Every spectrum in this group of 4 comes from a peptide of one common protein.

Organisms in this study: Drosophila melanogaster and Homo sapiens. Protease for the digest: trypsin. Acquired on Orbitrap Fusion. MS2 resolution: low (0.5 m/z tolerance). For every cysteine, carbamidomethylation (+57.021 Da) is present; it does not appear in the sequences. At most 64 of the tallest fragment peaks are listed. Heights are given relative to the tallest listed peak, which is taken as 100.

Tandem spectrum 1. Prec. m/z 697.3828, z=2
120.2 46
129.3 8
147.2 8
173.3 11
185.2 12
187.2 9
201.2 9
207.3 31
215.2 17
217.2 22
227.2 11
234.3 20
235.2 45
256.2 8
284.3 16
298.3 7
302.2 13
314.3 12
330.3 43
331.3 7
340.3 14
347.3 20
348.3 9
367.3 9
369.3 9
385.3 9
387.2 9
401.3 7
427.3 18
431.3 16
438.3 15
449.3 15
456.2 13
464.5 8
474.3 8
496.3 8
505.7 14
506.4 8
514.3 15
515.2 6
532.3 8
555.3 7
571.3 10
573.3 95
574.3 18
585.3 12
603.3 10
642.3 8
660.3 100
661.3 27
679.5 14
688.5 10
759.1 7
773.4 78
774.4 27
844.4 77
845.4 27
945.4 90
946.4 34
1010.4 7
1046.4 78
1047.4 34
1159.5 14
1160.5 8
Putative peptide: FSLTTAISPELSK - very strong
Assigned peaks:
660.3  y6
573.3  y5
945.4  y9
773.4  y7
1046.4  y10
844.4  y8
235.2  b2
946.4  y9 isotope
207.3  a2
845.4  y8 isotope
661.3  y6 isotope
774.4  y7 isotope
217.2  b2-H2O or y2-NH3
347.3  y3
234.3  y2
574.3  y5 isotope
431.3  b4-H2O
449.3  b4
1159.5  y11
688.5  parent-H2O++
603.3  b6-H2O
387.2  y7++
532.3  b5-H2O
147.2  y1
642.3  y6-H2O
555.3  y5-H2O

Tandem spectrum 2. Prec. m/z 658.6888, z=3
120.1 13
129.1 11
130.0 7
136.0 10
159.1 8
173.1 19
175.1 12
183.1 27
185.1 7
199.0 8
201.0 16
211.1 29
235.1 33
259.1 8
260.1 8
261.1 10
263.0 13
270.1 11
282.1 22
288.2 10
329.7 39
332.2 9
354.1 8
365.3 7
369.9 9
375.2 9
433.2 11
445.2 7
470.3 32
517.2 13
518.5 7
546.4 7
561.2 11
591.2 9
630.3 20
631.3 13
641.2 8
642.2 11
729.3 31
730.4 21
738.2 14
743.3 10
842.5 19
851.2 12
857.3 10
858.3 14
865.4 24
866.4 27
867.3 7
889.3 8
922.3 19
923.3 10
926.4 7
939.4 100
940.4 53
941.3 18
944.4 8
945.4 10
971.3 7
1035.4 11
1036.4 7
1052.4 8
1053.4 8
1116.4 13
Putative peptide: DFSQLM[Oxidation]LALPLAPWISR - very strong
Assigned peaks:
939.4  y8
940.4  y8 isotope
329.7  y5++
235.1  a2
470.3  y8++
729.3  y6
922.3  b8
842.5  y7
738.2  b6
263.0  b2
120.1  imm F
175.1  y1
851.2  b7
1035.4  b9
561.2  y4
923.3  b8 isotope
857.3  b15++
591.2  b5
375.2  y3
1052.4  y9
641.2  y5-NH3
159.1  imm W
365.3  y6++
1036.4  b9 isotope

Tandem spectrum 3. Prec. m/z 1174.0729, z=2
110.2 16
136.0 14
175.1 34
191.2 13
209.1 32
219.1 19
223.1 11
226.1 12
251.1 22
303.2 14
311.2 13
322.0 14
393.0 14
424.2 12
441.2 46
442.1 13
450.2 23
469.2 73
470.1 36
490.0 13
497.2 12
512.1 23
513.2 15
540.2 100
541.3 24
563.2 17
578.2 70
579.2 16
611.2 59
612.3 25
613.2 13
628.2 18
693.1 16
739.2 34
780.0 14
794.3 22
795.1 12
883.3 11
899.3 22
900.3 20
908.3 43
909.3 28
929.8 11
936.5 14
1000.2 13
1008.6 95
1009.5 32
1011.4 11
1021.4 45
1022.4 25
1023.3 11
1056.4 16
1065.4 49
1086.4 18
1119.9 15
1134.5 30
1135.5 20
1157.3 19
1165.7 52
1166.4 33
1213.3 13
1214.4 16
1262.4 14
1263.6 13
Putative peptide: AFLHAAQCWQLLNTDQFQR - very strong
Assigned peaks:
540.2  b5
1008.6  y16++
469.2  b4
578.2  y4
611.2  b6
1065.4  y17++
1021.4  y8
908.3  y7
739.2  b7
175.1  y1
1134.5  y9
909.3  y7 isotope
612.3  b6 isotope
1022.4  y8 isotope
541.3  b5 isotope
512.1  a5
450.2  y3
899.3  b8
794.3  y6
1135.5  y9 isotope
219.1  b2
693.1  y5
579.2  y4 isotope
1262.4  y10
1263.6  y10 isotope
1213.3  b10

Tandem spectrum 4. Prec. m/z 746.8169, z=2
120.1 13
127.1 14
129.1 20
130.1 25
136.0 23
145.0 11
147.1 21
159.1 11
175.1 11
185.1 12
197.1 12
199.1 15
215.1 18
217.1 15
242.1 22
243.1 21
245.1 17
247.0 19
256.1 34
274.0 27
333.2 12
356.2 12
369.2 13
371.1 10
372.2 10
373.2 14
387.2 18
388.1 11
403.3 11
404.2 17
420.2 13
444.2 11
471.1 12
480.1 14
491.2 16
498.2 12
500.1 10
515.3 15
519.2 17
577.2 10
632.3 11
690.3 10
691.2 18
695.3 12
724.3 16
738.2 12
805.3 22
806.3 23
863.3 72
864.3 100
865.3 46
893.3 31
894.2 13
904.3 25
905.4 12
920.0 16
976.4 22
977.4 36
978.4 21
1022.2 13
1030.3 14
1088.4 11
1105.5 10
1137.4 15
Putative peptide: [Gln->pyro-Glu]-QIMDESDTADAWK - very strong
Assigned peaks:
893.3  y8
806.3  y7
147.1  y1
129.1  y1-H2O
691.2  y6
387.2  y3-NH3
519.2  y4
404.2  y3
1137.4  y10
894.2  y8 isotope
333.2  y2
197.1  a2
471.1  b4
356.2  b3
159.1  imm W

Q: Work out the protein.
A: Integrator complex subunit 10 (IntS10, Q9VZM7, Drosophila melanogaster).

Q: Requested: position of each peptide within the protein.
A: QIMDESDTADAWK (206-218), FSLTTAISPELSK (322-334), AFLHAAQCWQLLNTDQFQR (335-353), DFSQLMLALPLAPWISR (354-370).

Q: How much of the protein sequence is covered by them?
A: 62 out of 631 residues (10%).